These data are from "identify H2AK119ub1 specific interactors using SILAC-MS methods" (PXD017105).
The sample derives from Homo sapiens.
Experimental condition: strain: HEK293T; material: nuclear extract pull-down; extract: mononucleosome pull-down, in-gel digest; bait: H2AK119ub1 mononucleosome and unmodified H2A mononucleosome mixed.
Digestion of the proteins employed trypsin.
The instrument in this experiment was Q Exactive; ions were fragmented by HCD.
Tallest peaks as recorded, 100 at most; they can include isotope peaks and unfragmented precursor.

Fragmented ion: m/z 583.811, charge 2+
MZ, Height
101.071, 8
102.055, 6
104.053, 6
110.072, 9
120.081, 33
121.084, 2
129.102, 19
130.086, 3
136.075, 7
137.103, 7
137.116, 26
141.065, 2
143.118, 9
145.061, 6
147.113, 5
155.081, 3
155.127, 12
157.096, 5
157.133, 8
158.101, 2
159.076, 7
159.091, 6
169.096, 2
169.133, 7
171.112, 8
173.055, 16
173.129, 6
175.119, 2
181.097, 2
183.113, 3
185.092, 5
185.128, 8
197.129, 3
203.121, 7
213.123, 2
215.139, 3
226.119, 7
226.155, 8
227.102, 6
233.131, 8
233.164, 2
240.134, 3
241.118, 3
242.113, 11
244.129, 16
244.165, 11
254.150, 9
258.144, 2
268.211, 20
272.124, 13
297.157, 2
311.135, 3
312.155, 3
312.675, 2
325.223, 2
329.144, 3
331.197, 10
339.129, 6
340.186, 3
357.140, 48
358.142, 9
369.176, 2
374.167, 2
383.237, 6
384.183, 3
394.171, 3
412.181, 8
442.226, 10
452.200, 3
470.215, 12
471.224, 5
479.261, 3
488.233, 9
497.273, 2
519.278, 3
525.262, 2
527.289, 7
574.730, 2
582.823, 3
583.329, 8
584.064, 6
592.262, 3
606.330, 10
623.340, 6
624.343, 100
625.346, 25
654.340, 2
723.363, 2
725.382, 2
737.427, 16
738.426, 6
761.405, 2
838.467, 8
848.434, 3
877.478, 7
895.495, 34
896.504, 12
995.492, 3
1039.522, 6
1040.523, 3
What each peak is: y(1)-H2O at 137.116, a(2) at 145.061, y(1) at 155.127, b(2) at 173.055, int. VGT-H2O at 240.134, int. PGS at 242.113, a(3) at 244.129, int. VGT at 258.144, y(2) at 268.211, b(3) at 272.124, b(4)-H2O at 311.135, y(6)++ at 312.675, b(4) at 329.144, int. PGSD at 357.140, int. PGSD 13C at 358.142, y(3) at 383.237, b(5)-H2O at 412.181, b(6)-H2O at 525.262, y(5) at 527.289, y(6)-H2O at 606.330, y(6) at 624.343, y(6) 13C at 625.346, y(7) at 737.427, y(7) 13C at 738.426, y(8) at 838.467, y(9)-H2O at 877.478, y(9) at 895.495, y(9) 13C at 896.504
Peptide matches:
1. DGVGTLPGSDLK(+8.01), probability 99%
Formula: C43[13C]6H83N11[15N]2O19; Bonds covered: 9 of 11; Protein match: Lethal(3)malignant brain tumor-like protein 3 (L3MBTL3, Q96JM7); Measured neutral mass: 1165.607 Da; Order not shown by the fragments: D1-G2, G8-S9